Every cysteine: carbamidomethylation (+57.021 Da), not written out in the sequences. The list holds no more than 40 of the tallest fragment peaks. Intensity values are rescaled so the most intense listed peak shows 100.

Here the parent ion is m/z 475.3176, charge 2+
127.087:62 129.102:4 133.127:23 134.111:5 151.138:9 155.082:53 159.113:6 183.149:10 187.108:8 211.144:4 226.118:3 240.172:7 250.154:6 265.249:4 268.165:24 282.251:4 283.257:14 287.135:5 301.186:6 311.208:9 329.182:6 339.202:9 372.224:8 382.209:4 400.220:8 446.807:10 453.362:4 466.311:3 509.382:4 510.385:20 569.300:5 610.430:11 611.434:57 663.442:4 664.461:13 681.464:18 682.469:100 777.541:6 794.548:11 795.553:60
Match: GPLATGGIK(+4.03)K(+4.03) (very high)
Monoisotopic mass: 948.6208 Da
Error: -0.1 ppm
Bond coverage: 8 of 9
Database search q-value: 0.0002
Observed mass: 948.621 Da
Order taken from the database: G7-I8
Annotated peaks:
ion	m/z
y1	151.138
y2	283.257
y4	453.362
y5	510.385
y6	611.434
y7	682.469
y8	795.553
y9^2	446.807
b2	155.082
b3	268.165
b4	339.202
y1-H2O	133.127
y1-NH3	134.111
y2-H2O	265.249
y7-H2O	664.461
y8-H2O	777.541
b3-H2O	250.154
a2	127.087
a3	240.172
a4	311.208
p-H2O^2	466.311
internal-PL-CO	183.149
internal-PL	211.144
internal-ATGG	287.135
internal-TGGI	329.182

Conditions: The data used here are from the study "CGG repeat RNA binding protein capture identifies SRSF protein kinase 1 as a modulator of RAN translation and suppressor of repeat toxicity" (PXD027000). Source species: Homo sapiens. The sample: strain: HEK293T; material: cells; extract: FLAG pull-down of PP7-tagged RNA. Digestion protease: trypsin. Precursors were fragmented using HCD; instrument: Orbitrap Fusion.